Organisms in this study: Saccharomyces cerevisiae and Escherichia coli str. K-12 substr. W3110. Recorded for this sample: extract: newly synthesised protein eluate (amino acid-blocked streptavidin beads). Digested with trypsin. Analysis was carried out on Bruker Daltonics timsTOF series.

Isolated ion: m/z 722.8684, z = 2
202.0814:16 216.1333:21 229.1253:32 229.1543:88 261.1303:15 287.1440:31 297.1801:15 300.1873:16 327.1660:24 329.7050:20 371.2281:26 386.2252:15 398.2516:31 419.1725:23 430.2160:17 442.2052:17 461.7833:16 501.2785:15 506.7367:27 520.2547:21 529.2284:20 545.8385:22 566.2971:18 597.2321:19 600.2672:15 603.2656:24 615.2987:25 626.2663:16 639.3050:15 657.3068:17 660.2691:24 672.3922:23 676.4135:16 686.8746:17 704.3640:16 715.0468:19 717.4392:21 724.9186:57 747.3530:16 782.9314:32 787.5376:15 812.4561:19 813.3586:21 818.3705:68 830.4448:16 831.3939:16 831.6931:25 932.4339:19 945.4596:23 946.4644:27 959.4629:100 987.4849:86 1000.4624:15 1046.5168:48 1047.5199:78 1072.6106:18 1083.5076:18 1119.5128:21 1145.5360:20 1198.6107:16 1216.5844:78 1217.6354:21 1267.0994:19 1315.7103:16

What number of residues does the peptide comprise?
Residue count: 13.

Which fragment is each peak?
229.1543 is y2, 300.1873 is y3, 615.2987 is b6, 813.3586 is b8-H2O, 830.4448 is y7, 945.4596 is y8, 946.4644 is y8 iso1, 959.4629 is b9, 1046.5168 is y9, 1145.5360 is b10, 1198.6107 is y11-H2O, 1216.5844 is b11

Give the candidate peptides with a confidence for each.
{"DLGLTDESKWAPL": "firm"}

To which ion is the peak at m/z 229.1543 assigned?
For m/z 229.1543, the assignment is y2: the last 2 residues (PL), charge 1+.

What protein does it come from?
Aspartate--tRNA ligase (aspS, Q8XCI7, Escherichia coli), residues 416 to 428.

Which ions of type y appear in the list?
y2, y3, y7, y8 and y9.

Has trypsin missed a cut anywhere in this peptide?
Yes, 1; the enzyme did not cut after K9.